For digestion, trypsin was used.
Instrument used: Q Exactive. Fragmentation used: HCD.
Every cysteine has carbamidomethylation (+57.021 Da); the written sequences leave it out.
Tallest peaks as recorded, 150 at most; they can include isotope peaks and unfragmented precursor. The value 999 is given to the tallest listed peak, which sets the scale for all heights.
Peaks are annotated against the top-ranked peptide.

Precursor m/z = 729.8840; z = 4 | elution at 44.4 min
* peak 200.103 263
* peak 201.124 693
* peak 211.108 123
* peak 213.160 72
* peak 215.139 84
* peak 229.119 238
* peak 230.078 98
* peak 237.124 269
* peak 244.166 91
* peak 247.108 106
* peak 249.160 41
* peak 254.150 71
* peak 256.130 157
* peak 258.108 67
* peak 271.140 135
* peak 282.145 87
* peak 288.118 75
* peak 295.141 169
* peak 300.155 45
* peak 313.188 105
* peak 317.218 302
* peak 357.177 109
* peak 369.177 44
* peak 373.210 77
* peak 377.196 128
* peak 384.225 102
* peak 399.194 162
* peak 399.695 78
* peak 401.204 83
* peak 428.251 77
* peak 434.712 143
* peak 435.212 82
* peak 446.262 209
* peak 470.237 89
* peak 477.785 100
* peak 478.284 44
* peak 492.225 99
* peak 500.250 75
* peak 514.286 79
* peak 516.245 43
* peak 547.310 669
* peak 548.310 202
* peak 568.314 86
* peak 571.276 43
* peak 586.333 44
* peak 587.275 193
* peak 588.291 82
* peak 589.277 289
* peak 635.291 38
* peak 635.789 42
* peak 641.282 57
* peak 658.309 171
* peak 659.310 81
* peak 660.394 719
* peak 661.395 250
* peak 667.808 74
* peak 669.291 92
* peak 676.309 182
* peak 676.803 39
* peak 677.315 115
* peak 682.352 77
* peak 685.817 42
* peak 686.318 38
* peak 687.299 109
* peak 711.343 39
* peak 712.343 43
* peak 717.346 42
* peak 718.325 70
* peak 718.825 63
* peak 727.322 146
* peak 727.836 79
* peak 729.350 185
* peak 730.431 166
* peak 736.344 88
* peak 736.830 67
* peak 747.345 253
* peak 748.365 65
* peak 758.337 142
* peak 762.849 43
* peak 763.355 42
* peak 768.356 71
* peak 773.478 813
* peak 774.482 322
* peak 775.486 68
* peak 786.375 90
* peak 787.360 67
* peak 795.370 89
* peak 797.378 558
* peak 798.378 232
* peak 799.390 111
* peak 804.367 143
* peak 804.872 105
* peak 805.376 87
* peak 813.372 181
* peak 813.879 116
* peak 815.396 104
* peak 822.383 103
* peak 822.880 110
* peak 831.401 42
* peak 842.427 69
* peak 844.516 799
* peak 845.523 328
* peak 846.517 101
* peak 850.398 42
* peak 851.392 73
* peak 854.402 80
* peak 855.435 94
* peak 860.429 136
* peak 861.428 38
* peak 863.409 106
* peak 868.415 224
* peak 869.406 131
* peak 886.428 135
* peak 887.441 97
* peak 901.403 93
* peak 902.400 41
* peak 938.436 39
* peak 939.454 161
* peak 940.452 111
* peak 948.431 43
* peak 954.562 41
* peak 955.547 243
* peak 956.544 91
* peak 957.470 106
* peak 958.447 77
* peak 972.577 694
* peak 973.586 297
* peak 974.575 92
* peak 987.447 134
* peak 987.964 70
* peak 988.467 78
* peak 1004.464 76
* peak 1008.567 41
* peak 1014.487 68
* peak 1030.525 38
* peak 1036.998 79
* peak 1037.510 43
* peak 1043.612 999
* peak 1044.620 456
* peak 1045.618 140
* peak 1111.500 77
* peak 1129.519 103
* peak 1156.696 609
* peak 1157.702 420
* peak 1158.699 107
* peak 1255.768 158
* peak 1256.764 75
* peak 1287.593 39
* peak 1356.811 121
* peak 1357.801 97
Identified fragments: 317.218 y3; 446.262 y4; 547.310 y5; 660.394 y6; 773.478 y7; 844.516 y8; 972.577 y9; 1043.612 y10; 1156.696 y11; 1255.768 y12; 1356.811 y13; 229.119 b2; 300.155 b3; 815.396 b8; 886.428 b9; 957.470 b10; 1014.487 b11; 1129.519 b12; 1287.593 b14; 428.251 y4-H2O; 954.562 y9-H2O; 955.547 y9-NH3; 477.785 y9-H2O(2+); 211.108 b2-H2O; 282.145 b3-H2O; 369.177 b4-H2O; 568.314 b6-H2O; 682.352 b7-H2O; 797.378 b8-H2O; 399.194 b8-H2O(2+); 868.415 b9-H2O; 869.406 b9-NH3; 434.712 b9-H2O(2+); 939.454 b10-H2O; 1111.500 b12-H2O; 635.291 b14-H2O(2+); 635.789 b14-NH3(2+); 685.817 b15-H2O(2+); 736.344 b16-H2O(2+); 736.830 b16-NH3(2+); 822.383 b18-H2O(2+); 201.124 a2; 200.103 internal-AQ; 213.160 internal-VL; 215.139 internal-IT; 230.078 internal-ND; 258.108 internal-DAA; 271.140 internal-AQA; 288.118 internal-TEG; 313.188 internal-LAQ; 373.210 internal-TATV; 384.225 internal-LAQA; 401.204 internal-ITEG; 399.695 b8-H2O(2+) iso1; 435.212 b9-H2O(2+) iso1; 478.284 y9-H2O(2+) iso1; 548.310 y5 iso1; 661.395 y6 iso1; 686.318 b15-H2O(2+) iso1; 774.482 y7 iso1; 775.486 y7 iso2; 798.378 b8-H2O iso1; 822.880 b18-H2O(2+) iso1; 845.523 y8 iso1; 940.452 b10-H2O iso1; 956.544 y9-NH3 iso1; 973.586 y9 iso1; 1044.620 y10 iso1; 1045.618 y10 iso2; 1157.702 y11 iso1; 1158.699 y11 iso2; 1256.764 y12 iso1
Matches:
  EVASKANDAAGDGTTTATVLAQAIITEGLK | confident
Modified residues: none; Cleavages seen: 19 of 29; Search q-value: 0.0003; Neutral mass: 2915.507 Da; Residues whose order the peaks leave open: E1-V2, S4-D8, G13-T14, T15-A17, G28-K30